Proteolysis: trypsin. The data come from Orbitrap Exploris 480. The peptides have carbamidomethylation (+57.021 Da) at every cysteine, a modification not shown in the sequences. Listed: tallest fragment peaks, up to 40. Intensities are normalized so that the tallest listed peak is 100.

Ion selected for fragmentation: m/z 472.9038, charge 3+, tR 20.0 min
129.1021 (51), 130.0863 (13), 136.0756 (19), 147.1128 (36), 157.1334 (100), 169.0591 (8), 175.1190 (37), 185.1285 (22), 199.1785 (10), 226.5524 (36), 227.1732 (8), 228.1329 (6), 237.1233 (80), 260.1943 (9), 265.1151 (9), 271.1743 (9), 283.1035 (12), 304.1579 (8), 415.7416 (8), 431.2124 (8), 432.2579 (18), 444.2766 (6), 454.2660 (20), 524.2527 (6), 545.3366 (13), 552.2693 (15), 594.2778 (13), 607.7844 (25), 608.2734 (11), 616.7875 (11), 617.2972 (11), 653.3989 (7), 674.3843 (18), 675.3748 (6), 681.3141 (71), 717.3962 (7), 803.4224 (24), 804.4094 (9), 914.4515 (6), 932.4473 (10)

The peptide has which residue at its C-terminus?
Arginine (R).

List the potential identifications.
1) AIEGNEEEIKER - 99%

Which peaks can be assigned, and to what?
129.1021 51 ?
130.0863 13 ?
136.0756 19 ?
147.1128 36 ?
157.1334 100 a2+
169.0591 8 ?
175.1190 37 y1+
185.1285 22 b2+
199.1785 10 ?
226.5524 36 ?
227.1732 8 ?
228.1329 6 ?
237.1233 80 ?
260.1943 9 ?
265.1151 9 ?
271.1743 9 ?
283.1035 12 ?
304.1579 8 y2+
415.7416 8 ?
431.2124 8 ?
432.2579 18 y3+
444.2766 6 ?
454.2660 20 ?
524.2527 6 ?
545.3366 13 y4+
552.2693 15 y9++
594.2778 13 ?
607.7844 25 y10-H2O++
608.2734 11 y10-NH3++
616.7875 11 y10++
617.2972 11 ?
653.3989 7 ?
674.3843 18 y5+
675.3748 6 ?
681.3141 71 ?
717.3962 7 ?
803.4224 24 y6+
804.4094 9 ?
914.4515 6 y7-H2O+
932.4473 10 ?

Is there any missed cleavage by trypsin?
1 missed, following K10.

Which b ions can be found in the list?
b2.

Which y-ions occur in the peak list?
y1, y2, y3, y4, y5, y6, y9 and y10.